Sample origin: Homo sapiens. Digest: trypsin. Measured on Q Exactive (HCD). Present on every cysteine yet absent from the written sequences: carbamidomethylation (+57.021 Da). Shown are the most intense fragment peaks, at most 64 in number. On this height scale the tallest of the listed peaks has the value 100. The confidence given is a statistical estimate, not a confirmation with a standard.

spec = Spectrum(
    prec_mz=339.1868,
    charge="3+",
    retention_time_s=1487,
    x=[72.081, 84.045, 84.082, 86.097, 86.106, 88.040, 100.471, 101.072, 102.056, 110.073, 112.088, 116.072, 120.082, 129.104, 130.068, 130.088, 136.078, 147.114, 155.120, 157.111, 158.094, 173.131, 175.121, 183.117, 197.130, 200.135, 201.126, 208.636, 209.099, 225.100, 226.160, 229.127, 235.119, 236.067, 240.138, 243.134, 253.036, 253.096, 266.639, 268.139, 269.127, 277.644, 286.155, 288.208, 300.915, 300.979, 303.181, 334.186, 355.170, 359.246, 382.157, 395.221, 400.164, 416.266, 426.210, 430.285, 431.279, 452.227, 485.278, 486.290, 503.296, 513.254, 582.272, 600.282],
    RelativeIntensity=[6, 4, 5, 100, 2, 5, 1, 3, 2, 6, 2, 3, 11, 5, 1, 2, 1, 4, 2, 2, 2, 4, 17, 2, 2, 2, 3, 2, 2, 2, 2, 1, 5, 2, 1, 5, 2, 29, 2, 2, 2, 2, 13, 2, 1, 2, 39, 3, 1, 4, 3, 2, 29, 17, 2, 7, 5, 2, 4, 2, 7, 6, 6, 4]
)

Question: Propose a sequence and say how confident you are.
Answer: DHFLSLQR, probability 0.99

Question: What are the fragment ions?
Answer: 84.045 -> immonium Q-NH3; 86.097 -> immonium L/I; 88.040 -> a1; 101.072 -> immonium Q; 110.073 -> immonium H; 112.088 -> immonium R-NH3; 120.082 -> immonium F; 157.111 -> y1-H2O; 158.094 -> y1-NH3; 173.131 -> internal LS-CO; 175.121 -> y1; 183.117 -> internal LS-H2O; 201.126 -> internal LS; 208.636 -> y3^2; 225.100 -> a2; 253.096 -> b2; 286.155 -> y2-NH3; 303.181 -> y2; 382.157 -> b3-H2O; 400.164 -> b3; 416.266 -> y3; 503.296 -> y4; 513.254 -> b4; 582.272 -> b5-H2O; 600.282 -> b5

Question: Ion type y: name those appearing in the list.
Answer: y1, y2, y3 and y4.

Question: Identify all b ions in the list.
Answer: b2, b3, b4 and b5.

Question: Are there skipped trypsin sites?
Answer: None were missed.